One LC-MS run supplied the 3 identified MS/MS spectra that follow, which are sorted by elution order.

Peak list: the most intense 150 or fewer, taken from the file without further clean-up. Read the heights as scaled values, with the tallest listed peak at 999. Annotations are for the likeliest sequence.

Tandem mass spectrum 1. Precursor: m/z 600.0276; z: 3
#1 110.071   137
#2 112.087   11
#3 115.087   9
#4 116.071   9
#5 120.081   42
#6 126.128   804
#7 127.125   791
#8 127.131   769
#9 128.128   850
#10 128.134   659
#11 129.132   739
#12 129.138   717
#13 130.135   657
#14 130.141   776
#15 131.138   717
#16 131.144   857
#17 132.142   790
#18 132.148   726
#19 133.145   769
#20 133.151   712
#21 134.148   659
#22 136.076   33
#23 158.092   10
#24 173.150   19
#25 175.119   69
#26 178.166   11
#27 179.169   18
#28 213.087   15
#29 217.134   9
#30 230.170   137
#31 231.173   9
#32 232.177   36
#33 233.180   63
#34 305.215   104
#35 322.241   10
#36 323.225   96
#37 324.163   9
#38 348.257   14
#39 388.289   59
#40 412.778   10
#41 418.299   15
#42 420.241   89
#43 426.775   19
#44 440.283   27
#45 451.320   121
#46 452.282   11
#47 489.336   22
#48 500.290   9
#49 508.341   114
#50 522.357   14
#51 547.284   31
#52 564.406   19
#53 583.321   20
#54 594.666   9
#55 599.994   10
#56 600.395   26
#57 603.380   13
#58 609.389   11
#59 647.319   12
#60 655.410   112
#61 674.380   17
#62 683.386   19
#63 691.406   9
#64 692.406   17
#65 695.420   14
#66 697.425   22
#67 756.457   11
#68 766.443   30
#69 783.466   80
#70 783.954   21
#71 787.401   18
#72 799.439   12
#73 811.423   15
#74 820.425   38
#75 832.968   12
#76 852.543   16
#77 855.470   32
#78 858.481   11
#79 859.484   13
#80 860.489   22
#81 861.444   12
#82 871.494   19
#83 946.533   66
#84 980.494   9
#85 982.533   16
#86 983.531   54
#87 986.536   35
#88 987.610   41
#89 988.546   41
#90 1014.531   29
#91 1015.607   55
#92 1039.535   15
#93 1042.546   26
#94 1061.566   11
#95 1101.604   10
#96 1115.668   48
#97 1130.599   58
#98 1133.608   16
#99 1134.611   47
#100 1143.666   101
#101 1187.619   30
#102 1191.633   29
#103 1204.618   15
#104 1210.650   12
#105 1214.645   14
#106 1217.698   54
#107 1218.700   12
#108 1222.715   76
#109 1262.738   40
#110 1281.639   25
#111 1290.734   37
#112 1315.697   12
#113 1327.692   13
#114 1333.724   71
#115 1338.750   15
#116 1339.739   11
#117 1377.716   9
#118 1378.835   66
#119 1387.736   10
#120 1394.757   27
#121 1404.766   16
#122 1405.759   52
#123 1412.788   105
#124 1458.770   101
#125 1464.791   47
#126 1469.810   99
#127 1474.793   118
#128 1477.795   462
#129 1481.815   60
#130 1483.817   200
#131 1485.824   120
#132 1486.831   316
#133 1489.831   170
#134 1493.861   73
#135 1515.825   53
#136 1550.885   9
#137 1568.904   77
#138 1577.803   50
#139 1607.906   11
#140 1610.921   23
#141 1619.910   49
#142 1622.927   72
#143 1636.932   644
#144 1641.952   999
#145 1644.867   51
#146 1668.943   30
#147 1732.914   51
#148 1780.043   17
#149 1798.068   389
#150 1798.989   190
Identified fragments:
y1	451.32
y2	508.34
y3	655.41
y4	783.47
y5	946.53
y6	1378.84
b1	420.24
b2	852.54
b2^2+	426.78
b3	1015.61
b4	1143.67
b5	1290.73
b6^2+	674.38
y4-17	766.44
a3	987.61
a4	1115.67
a5	1262.74
parent	1798.07
imm(F)	120.08
imm(Y)	136.08
tag ion	305.22
reporter	126.13
reporter	127.13
reporter	127.13
reporter	128.13
reporter	128.13
reporter	129.13
reporter	129.14
reporter	130.14
reporter	130.14
reporter	131.14
reporter	131.14
reporter	132.14
reporter	132.15
reporter	133.15
reporter	133.15
reporter	134.15
Possible identities:
1. (tmtpro)-DK(tmtpro)YQFGK(tmtpro), 0.90
Mods: a TMTpro tag on the N-terminus, a TMTpro tag on K2 and a TMTpro tag on K7 | Monoisotopic mass: 1797.0607 Da | Precursor error: +0.2 ppm | Intensity explained: 68% | Source protein: Unconventional myosin-Va (Myo5a, Q9QYF3) | Location: 739-745 | Measured neutral mass: 1797.061 Da

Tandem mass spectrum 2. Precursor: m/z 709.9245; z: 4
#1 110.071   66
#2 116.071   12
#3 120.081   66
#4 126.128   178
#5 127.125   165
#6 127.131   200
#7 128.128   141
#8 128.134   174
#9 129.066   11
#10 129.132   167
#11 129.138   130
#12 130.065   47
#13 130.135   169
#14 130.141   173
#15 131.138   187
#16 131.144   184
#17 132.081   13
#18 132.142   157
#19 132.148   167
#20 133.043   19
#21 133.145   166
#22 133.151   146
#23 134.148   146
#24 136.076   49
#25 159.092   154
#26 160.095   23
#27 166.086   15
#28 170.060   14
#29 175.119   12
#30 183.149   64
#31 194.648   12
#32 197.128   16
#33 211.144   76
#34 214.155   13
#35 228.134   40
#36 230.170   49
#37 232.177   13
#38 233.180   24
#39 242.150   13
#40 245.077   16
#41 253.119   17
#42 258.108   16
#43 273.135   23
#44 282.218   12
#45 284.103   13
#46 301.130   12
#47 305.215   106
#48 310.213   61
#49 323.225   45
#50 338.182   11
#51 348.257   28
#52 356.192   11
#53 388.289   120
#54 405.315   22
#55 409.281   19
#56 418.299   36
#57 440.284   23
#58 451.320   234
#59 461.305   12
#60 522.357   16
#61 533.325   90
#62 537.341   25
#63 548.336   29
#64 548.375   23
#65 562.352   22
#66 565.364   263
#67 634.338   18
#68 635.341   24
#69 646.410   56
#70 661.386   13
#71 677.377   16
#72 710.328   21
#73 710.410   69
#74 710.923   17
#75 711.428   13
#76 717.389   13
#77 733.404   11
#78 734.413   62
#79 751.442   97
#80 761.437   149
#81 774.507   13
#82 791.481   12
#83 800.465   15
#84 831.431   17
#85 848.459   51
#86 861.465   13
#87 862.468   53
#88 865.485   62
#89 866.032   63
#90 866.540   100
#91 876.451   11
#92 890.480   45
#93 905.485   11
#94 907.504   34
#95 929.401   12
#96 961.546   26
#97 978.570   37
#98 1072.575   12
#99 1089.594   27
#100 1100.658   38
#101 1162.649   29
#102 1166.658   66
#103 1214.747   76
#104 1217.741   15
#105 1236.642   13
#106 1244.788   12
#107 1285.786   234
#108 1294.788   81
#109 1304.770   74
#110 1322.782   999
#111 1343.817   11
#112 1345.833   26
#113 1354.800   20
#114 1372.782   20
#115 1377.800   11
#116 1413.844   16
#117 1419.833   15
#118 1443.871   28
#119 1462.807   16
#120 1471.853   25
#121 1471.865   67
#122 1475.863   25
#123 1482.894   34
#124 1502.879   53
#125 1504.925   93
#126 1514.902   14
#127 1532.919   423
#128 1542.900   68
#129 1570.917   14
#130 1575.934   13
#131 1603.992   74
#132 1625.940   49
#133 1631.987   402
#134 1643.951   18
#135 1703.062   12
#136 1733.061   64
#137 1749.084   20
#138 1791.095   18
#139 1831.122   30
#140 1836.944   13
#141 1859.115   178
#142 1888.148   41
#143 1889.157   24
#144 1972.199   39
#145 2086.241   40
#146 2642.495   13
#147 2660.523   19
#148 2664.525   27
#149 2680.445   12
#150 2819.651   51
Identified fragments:
y1	451.32
y2	565.36
y3	751.44
y4	865.49
y5	978.57
y8	1304.77
y10	1514.90
b1	418.30
b2	533.33
b3	646.41
b4	761.44
b5	890.48
b6	1322.78
b7	1419.83
b8	1532.92
b9	1631.99
b10^2+	866.03
b11	1859.12
b12	1972.20
b13	2086.24
y2-17	548.34
y3-17	734.41
y4-17	848.46
y5-17	961.55
y6-17	1089.59
a6	1294.79
a8	1504.93
a9	1603.99
a11	1831.12
internal-PL-28	183.15
internal-PL	211.14
internal-QL-28	214.16
internal-VQ	228.13
internal-QL	242.15
internal-DE	245.08
internal-NW-28	273.14
internal-NW	301.13
internal-PLV	310.21
internal-QLN	356.19
internal-PLVV	409.28
internal-LVVQ	440.28
internal-PLVVQ	537.34
internal-EK(tmtpro)	562.35
internal-DEK(tmtpro)	677.38
imm(W)	159.09
tag ion	305.22
reporter	126.13
reporter	127.13
reporter	127.13
reporter	128.13
reporter	128.13
reporter	129.13
reporter	129.14
reporter	130.14
reporter	130.14
reporter	131.14
reporter	131.14
reporter	132.14
reporter	132.15
reporter	133.15
reporter	133.15
reporter	134.15
imm(W) isotope	160.10
b10^2+ isotope	866.54
Possible identities:
1. (tmtpro)-LDIDEK(tmtpro)PLVVQLNWNK(tmtpro), 0.99
Mods: a TMTpro tag on the N-terminus, a TMTpro tag on K6 and a TMTpro tag on K16 | Monoisotopic mass: 2835.6680 Da | Precursor error: +0.3 ppm | Intensity explained: 75% | Measured neutral mass: 2835.669 Da

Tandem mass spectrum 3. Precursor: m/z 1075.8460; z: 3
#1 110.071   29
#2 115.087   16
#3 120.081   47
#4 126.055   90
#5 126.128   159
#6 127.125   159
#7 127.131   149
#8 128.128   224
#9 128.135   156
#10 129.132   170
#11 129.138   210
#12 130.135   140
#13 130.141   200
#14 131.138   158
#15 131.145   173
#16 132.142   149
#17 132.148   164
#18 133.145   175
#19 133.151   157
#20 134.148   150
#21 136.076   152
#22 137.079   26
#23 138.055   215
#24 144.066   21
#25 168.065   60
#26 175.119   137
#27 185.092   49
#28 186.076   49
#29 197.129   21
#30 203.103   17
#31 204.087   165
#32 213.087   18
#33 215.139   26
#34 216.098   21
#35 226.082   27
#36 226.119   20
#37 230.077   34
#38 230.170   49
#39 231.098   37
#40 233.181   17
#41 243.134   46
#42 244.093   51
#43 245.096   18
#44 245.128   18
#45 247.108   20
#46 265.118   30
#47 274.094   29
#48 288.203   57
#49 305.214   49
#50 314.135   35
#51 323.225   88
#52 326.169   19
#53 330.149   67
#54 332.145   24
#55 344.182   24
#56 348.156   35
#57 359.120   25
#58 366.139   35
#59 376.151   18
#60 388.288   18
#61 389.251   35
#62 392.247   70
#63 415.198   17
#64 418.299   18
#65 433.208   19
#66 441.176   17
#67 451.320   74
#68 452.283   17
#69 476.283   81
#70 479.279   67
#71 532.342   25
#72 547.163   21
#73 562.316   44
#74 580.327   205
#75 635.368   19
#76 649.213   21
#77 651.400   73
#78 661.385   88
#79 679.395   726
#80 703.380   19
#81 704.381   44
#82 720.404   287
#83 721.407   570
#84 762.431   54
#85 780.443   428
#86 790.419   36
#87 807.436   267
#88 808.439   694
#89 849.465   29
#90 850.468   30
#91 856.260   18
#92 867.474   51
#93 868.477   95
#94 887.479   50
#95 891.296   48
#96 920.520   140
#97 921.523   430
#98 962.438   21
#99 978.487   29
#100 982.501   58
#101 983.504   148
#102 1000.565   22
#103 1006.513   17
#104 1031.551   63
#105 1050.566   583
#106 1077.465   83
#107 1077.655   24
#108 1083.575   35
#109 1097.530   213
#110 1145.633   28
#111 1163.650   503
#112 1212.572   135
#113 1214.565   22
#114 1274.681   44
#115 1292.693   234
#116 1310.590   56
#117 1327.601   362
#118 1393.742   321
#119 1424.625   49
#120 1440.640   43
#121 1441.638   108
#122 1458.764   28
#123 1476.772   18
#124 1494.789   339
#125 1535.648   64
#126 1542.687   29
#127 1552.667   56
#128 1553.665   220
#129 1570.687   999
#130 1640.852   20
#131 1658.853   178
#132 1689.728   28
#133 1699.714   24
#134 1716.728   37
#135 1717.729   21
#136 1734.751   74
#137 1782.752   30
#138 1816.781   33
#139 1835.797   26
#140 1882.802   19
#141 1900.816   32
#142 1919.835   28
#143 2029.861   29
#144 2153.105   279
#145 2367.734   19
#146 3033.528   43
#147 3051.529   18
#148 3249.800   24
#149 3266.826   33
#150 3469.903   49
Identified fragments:
y1	175.12
y2	288.20
y3	389.25
y4	476.28
y6	720.40
y7	807.44
y8	920.52
b1	392.25
b2	479.28
b3	580.33
b4	679.40
b5	780.44
b6	867.47
b7	982.50
b8	1097.53
b11	1440.64
y6-17	703.38
y9-18	1031.55
b3-18	562.32
b4-18	661.39
b5-18	762.43
b6-18	849.47
b12-17	1552.67
b14-17	1816.78
a4	651.40
internal-TTE-18	314.14
internal-TEL-18	326.17
internal-TTE	332.15
internal-TEL	344.18
internal-DNE	359.12
internal-PFST	433.21
imm(F)	120.08
imm(Y)	136.08
tag ion	305.21
reporter	126.13
reporter	127.13
reporter	127.13
reporter	128.13
reporter	128.14
reporter	129.13
reporter	129.14
reporter	130.14
reporter	130.14
reporter	131.14
reporter	131.15
reporter	132.14
reporter	132.15
reporter	133.15
reporter	133.15
reporter	134.15
imm(Y) isotope	137.08
b6-18 isotope	850.47
Possible identities:
1. (tmtpro)-SSTVTSDDNDNEYTTELELSPFSTIR, 0.99
Mods: a TMTpro tag on the N-terminus | Monoisotopic mass: 3224.5169 Da | Precursor error: -0.2 ppm | Intensity explained: 41% | Source protein: Prosaposin receptor GPR37 (Gpr37, Q9QYC6) | Location: 565-590 | Measured neutral mass: 3224.516 Da

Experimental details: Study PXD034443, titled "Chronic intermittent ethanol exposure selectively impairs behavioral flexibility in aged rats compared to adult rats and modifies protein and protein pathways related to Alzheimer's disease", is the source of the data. The sample was taken from Rattus norvegicus. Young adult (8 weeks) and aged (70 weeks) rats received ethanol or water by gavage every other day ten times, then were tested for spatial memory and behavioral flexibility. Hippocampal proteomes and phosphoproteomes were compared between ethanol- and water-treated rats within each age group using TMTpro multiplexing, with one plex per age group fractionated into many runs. The sample: material: hippocampus; time: young adult (8 weeks old at start); tmt mix: ethanol gavage and water gavage rats; fraction: 13. Protease for the digest: trypsin. Acquired on Q Exactive HF.